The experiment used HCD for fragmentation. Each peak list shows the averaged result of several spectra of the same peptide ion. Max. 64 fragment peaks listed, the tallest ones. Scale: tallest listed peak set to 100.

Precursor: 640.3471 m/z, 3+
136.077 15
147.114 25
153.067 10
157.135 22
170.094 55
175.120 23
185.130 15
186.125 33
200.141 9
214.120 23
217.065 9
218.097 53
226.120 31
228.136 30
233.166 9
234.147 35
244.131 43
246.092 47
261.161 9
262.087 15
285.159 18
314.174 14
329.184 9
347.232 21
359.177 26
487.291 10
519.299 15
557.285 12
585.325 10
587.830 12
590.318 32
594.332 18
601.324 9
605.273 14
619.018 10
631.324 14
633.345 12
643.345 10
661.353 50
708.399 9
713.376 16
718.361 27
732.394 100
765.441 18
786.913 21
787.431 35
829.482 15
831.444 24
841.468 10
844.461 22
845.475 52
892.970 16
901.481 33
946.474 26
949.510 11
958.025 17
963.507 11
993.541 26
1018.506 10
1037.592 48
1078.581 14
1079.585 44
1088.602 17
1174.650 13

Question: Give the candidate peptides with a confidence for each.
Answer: {"M(ox)NKSQLIDKIAAGADISK": 0.99}

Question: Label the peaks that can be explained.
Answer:
  147.114 y1
  234.147 y2
  262.087 b2
  329.184 internal SQL
  347.232 y3
  487.291 y10++
  585.325 b10-H2O++
  590.318 y6
  594.332 b10++
  605.273 b5
  619.018 precursor-CH4SO+++
  643.345 y7-H2O
  661.353 y7
  718.361 b6
  732.394 y8
  765.441 y15++
  786.913 b15++
  829.482 y16++
  831.444 b7
  845.475 y9
  946.474 b8
  1088.602 y11

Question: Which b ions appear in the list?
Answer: b2, b5, b6, b7, b8, b10 and b15.